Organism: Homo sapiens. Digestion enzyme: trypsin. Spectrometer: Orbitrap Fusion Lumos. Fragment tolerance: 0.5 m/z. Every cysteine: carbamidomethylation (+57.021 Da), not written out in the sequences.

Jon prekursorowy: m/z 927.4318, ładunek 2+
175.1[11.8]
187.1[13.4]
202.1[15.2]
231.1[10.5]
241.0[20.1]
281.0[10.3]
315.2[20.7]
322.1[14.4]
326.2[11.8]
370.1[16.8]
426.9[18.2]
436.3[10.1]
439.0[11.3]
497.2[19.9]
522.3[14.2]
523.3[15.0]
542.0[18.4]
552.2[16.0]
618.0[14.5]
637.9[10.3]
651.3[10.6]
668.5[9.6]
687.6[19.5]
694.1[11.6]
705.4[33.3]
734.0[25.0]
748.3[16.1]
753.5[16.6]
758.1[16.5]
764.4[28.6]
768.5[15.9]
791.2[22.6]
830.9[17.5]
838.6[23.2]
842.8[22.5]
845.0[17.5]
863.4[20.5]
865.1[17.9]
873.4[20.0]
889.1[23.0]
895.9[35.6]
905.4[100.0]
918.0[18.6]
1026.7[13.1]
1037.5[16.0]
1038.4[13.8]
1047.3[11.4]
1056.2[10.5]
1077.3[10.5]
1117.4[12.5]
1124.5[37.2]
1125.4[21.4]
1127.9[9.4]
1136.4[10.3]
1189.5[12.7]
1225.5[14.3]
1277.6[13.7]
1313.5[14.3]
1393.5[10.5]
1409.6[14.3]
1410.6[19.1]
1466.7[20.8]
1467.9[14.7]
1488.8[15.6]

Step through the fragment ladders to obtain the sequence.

The neutral mass calculated from the precursor m/z 927.4318 and charge 2+ is 1852.849 Da.

Starting from water plus a proton (19.018), the y series reads from the C-terminus:
y1 175.1: +156.1 = R
y2 322.1: +147.0 = F
y4 522.3: +200.2 = a gap that may be A + E, or L/I + S, or T + V (this step gives no order)
y5 651.3: +129.0 = E
y6 764.4: +113.1 = L/I
y8 1037.5: +273.1 = a gap that may be C(+57.02) + L/I, or S + W (this step gives no order)
y9 1124.5: +87.0 = S
y10 1225.5: +101.0 = T
y12 1409.6: +184.1 = a gap that may be A + L/I, or P + S (this step gives no order)
y13 1466.7: +57.1 = G
Going from the last y ion to the whole peptide (MH+): 387.2 = a gap that this step does not resolve

These steps get as far as <387.2>G<184.1>TS<273.1>LE<200.2>FR, leaving the gaps open. Mass does not tell L from I, so L stands for either.

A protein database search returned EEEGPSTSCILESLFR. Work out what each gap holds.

387.2 = EEE (calculated 387.128)
184.1 = PS (calculated 184.085)
273.1 = C[+57.0215]I (calculated 273.115)
200.2 = SL (calculated 200.116)
Whole peptide: calculated 1852.851 Da, measured 1852.849.

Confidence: 0.99
Assignments: 175.1 -> y1; 231.1 -> a2; 241.0 -> b2-18; 322.1 -> y2; 370.1 -> b3-18; 522.3 -> y4; 542.0 -> b5; 651.3 -> y5; 705.4 -> y12^2+; 734.0 -> y13^2+; 764.4 -> y6; 1037.5 -> y8; 1124.5 -> y9; 1125.4 -> y9 isotope; 1225.5 -> y10; 1409.6 -> y12; 1466.7 -> y13